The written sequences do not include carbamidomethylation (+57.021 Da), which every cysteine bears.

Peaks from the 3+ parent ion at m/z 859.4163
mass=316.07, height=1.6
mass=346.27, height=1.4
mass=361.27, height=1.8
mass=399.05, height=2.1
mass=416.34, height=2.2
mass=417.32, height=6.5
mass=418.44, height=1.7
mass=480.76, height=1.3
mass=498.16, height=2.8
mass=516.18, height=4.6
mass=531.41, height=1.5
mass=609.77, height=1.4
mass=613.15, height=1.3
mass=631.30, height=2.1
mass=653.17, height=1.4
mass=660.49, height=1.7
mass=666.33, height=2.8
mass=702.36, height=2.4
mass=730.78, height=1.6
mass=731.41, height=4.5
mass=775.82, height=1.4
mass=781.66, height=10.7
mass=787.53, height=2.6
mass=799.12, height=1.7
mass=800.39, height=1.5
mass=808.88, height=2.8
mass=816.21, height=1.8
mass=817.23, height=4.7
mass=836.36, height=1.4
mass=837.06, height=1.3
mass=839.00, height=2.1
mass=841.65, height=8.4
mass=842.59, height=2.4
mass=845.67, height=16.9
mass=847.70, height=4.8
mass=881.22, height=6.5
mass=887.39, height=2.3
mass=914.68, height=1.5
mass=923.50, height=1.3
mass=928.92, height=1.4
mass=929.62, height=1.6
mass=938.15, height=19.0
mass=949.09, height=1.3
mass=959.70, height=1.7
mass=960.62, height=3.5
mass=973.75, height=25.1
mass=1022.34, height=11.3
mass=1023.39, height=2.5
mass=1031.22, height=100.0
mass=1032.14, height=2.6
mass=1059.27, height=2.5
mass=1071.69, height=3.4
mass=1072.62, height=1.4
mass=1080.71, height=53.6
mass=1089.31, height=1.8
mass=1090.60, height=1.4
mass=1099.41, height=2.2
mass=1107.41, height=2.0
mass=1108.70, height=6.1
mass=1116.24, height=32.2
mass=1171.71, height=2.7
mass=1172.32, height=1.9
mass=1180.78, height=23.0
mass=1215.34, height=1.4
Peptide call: TDEAVDANAGATENKETQAEAVTLK [secure, 99%]
Monoisotopic mass: 2575.2249 Da
Mass error: +0.8 ppm
Cleavages seen: 15 of 24
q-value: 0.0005
Organism: Anaerotignum neopropionicum
Measured neutral mass: 2575.227 Da
What each peak is: 399.05 [b4-H2O]; 417.32 [b4]; 418.44 [b4 M+1]; 498.16 [b5-H2O]; 516.18 [b5]; 631.30 [b6]; 666.33 [y12(2+)]; 702.36 [b7]; 731.41 [y7]; 781.66 [y14(2+)]; 787.53 [y23(3+)]; 808.88 [b16(2+)]; 817.23 [y15(2+)]; 841.65 [y8-H2O]; 842.59 [y8-H2O M+1]; 845.67 [y16(2+)]; 881.22 [y17(2+)]; 887.39 [b9]; 938.15 [y18(2+)]; 960.62 [y9]; 973.75 [y19(2+)]; 1022.34 [y20-H2O(2+) or y20-NH3(2+)]; 1031.22 [y20(2+)]; 1059.27 [b21(2+)]; 1080.71 [y21(2+)]; 1108.70 [b22(2+)]; 1116.24 [y22(2+)]; 1171.71 [y23-H2O(2+)]; 1180.78 [y23(2+)]

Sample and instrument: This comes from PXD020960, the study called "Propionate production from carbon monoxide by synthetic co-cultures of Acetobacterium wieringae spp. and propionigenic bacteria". Organisms in this study: Acetobacterium wieringae and Anaerotignum neopropionicum DSM 3847. Experimental condition: strain: Acetobacterium wieringae strain JM + Anaerotignum neopropionicum DSM 3847; material: cell pellet; treatment: carbon monoxide with 20 mM acetate; medium: basal medium with 1 mM formate, 0.1 g/L yeast extract, 20 mM acetate, CO/N2/CO2 (50:30:20) headspace; time: day 15; extract: SDS lysate, in-gel trypsin digest; fraction: gel slice 3. Protein digestion was performed with trypsin. The mass spectrometer used was LTQ Orbitrap, with CID as the fragmentation method. The fragment scans are low resolution (about ±0.5 m/z).